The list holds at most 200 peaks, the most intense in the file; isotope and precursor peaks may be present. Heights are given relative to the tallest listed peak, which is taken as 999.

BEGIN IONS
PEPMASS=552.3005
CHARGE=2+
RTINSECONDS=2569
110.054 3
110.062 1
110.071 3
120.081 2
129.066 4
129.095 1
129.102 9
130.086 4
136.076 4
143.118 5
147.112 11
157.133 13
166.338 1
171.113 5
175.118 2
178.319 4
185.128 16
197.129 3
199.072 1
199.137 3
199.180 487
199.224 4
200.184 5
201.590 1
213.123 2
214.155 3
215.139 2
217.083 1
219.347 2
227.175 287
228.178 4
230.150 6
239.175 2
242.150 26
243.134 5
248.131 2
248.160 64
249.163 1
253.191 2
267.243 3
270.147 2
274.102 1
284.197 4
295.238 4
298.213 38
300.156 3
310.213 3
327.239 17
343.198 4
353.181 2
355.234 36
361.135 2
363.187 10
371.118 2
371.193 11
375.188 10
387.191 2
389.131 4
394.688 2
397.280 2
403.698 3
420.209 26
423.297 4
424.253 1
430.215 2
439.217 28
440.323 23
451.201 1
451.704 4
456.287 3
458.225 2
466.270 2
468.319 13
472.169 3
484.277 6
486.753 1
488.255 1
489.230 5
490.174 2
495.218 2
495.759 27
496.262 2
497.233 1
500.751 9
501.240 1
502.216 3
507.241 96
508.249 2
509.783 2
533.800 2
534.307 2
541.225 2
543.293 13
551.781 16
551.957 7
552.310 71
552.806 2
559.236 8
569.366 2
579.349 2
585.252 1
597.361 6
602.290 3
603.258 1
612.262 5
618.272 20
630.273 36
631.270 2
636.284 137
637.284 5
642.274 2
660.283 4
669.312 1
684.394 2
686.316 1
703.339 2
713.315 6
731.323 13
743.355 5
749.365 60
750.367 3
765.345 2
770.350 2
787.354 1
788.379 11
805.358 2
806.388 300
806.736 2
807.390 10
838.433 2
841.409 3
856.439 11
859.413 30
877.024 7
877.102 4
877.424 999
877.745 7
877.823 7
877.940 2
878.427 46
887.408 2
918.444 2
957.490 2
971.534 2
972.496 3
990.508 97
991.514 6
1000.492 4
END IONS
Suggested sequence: LLAGLESGDTK - confident, 99%
PTMs: none
Molecular formula: C47H82N12O18
Backbone bonds with an ion: 10 of 10
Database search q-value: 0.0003
Order taken from the database: none
Peak labels:
AG internal: 129.066
y1-H2O: 129.102
y1-NH3: 130.086
GL-CO internal: 143.118
y1: 147.112
LA-CO internal: 157.133
GL internal: 171.113
LA internal: 185.128
ES-H2O internal: 199.072
a2: 199.180
a2 iso1: 200.184
LE-CO internal: 215.139
ES internal: 217.083
b2: 227.175
b2 iso1: 228.178
y2-H2O: 230.150
LAG internal: 242.150
LE internal: 243.134
y2: 248.160
y2 iso1: 249.163
ESG internal: 274.102
b3: 298.213
GLE internal: 300.156
a4: 327.239
b4: 355.234
SGDT internal: 361.135
y3: 363.187
AGLE internal: 371.193
y7++: 375.188
ESGD internal: 389.131
y8-H2O++: 394.688
y8++: 403.698
y4: 420.209
y9-H2O++: 430.215
y9++: 439.217
a5: 440.323
b5: 468.319
y10-H2O++: 486.753
y5-H2O: 489.230
y10++: 495.759
y10++ iso1: 496.262
y5: 507.241
y5 iso1: 508.249
precursor-H2O++: 543.293
a6: 569.366
b6-H2O: 579.349
b6: 597.361
y6-H2O: 618.272
y6: 636.284
y6 iso1: 637.284
b7: 684.394
y7: 749.365
y7 iso1: 750.367
y8-H2O: 788.379
y8: 806.388
y8 iso1: 807.390
b9-H2O: 838.433
b9: 856.439
y9-H2O: 859.413
y9: 877.424
b10: 957.490
y10-H2O: 972.496
y10: 990.508
y10 iso1: 991.514

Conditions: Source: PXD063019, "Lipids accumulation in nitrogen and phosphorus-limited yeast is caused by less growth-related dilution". Species in the dataset: Yarrowia lipolytica and Rhodotorula toruloides. Enzyme: trypsin. Fragmentation type: HCD.